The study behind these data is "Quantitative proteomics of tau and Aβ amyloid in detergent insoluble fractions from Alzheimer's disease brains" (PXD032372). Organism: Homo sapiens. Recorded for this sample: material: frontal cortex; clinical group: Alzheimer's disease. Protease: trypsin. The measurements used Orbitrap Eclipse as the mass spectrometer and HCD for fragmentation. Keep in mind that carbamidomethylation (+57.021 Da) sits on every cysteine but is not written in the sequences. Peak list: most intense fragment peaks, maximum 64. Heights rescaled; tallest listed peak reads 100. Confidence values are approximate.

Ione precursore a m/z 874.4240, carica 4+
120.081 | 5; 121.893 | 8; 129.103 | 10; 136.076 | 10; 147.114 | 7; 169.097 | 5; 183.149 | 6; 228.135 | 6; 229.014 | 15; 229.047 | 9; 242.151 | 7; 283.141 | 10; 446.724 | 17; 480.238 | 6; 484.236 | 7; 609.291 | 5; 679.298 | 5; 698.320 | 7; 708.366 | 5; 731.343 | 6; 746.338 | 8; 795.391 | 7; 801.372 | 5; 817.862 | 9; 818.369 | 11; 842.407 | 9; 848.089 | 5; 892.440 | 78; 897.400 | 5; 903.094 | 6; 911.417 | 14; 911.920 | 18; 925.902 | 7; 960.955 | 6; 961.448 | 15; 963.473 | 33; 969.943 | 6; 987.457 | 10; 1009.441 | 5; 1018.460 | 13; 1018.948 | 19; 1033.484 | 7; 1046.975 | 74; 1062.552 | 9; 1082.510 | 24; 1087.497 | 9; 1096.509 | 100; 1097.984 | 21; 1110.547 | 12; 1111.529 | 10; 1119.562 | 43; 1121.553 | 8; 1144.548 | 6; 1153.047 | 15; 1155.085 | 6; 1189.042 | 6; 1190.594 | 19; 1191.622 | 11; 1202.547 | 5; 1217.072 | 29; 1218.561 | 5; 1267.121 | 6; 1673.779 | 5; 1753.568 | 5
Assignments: 147.11 [y1 +K], 480.24 [y4 +AFD], 609.29 [y5 +E], 708.37 [y6 +V], 795.39 [y7 +S], 892.44 [y8 +P], 446.72 [y8(2+)], 963.47 [y9 +A], 1062.55 [y10 +V], 1119.56 [y11 +G], 1190.59 [y12 +A], 1144.55 [y23(2+)], 1110.55 [b10], 818.37 [b15(2+)], 911.42 [b17(2+) +GE], 960.96 [b18(2+) +V], 1018.46 [b19(2+) +N(deam)], 679.30 [b19(3+)], 1046.98 [b20(2+) +G], 698.32 [b20(3+)], 1096.51 [b21(2+) +V], 731.34 [b21(3+)], 1153.05 [b22(2+) +I], 1217.07 [b24(2+) +AG], 129.10 [y1-H2O], 1009.44 [b19-H2O(2+)], 1087.50 [b21-H2O(2+)], 169.10 [int(AP)], 228.14 [int(AGV)], 242.15 [int(IAG)], 120.08 [F immonium], 911.92 [b17(2+) isotope]
Match: LESLSAESHRPPGNCGEVN(deam)GVIAGVAPSVEAFDK (more likely than not, 80%) or LESLSAESHRPPGN(deam)CGEVNGVIAGVAPSVEAFDK (less likely, 5%) or other (less likely, 15%)
Species: Homo sapiens; Precursor neutral mass: 3493.667 Da